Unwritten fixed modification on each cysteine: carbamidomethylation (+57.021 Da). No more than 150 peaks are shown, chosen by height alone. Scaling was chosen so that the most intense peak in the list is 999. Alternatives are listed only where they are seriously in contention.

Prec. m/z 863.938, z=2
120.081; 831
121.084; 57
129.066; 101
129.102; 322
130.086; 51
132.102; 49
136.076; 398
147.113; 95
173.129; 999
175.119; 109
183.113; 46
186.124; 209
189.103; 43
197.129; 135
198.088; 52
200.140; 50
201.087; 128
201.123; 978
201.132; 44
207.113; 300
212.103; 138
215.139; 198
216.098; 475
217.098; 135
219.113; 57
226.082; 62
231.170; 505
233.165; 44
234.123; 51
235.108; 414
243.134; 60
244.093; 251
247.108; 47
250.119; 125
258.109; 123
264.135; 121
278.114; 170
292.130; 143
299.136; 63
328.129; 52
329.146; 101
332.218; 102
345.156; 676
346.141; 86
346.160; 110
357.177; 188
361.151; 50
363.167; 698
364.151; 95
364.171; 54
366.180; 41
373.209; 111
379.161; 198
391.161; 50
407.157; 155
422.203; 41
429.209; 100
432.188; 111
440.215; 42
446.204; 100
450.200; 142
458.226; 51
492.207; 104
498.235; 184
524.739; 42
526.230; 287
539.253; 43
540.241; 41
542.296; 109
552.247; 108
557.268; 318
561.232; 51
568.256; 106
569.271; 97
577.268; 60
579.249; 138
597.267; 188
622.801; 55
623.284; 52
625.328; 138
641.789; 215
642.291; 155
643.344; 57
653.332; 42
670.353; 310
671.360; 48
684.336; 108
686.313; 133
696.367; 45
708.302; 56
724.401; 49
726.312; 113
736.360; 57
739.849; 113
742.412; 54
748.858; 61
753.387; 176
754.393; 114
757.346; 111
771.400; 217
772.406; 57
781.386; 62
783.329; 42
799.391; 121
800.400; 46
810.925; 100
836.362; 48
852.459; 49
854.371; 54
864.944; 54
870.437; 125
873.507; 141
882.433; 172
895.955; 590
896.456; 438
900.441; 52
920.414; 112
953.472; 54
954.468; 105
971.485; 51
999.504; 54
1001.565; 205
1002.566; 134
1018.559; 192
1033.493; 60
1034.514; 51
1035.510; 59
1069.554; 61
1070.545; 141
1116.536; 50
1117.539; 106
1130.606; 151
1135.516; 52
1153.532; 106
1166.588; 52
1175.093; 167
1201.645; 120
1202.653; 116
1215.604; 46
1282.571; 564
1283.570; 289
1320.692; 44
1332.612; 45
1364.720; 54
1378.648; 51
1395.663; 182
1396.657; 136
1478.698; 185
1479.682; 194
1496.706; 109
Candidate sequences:
#1 FSQYAEGAGKNEVTIL - 0.99
Chemical formula: C77H119N19O26; Calculated monoisotopic mass: 1725.8574 Da; Share of listed intensity explained: 37%; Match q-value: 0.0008; From protein: Anaerobic nitric oxide reductase flavorubredoxin NorV (norV, L7VTC7); Position in protein: 247-262; Species: Thermoclostridium stercorarium; Order taken from the database: F1-S2, G9-N11, V13-I15
Fragment assignments: y1+ = 132.102, y8+ = 873.507, y10+ = 1001.565, y11+ = 1130.606, y12+ = 1201.645, y13+ = 1364.720, b2+ = 235.108, b3+ = 363.167, b4+ = 526.230, b5+ = 597.267, b6+ = 726.312, b7+ = 783.329, b8+ = 854.371, b11+ = 1153.532, b11++ = 577.268, b12+ = 1282.571, b12++ = 641.789, b2-H2O+ = 217.098, b3-H2O+ = 345.156, b3-NH3+ = 346.141, b6-H2O+ = 708.302, b8-H2O+ = 836.362, b11-H2O+ = 1135.516, a2+ = 207.113, a4+ = 498.235, a5+ = 569.271, int(AEG) = 258.109, int(AEGA) = 329.146, int(SQY-H2O) = 361.151, int(YAE) = 364.151, int(SQY) = 379.161, int(GKNE) = 429.209, int(SQYA) = 450.200, int(QYAE) = 492.207, imm(F) = 120.081, imm(Y) = 136.076, imm(F) M+1 = 121.084, b3-H2O+ M+1 = 346.160, b3+ M+1 = 364.171, b12++ M+1 = 642.291, y10+ M+1 = 1002.566, y12+ M+1 = 1202.653, b12+ M+1 = 1283.570

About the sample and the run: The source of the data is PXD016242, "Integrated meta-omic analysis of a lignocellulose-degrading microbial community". Sample conditions: organism: SEM1b microbial consortium (Ruminiclostridium thermocellum, Coprothermobacter proteolyticus, Methanothermobacter thermautotrophicus and others); material: cells from culture; medium: spruce cellulose medium; time: 38 h. Digestion of the proteins employed trypsin. Acquisition: HCD on Q Exactive.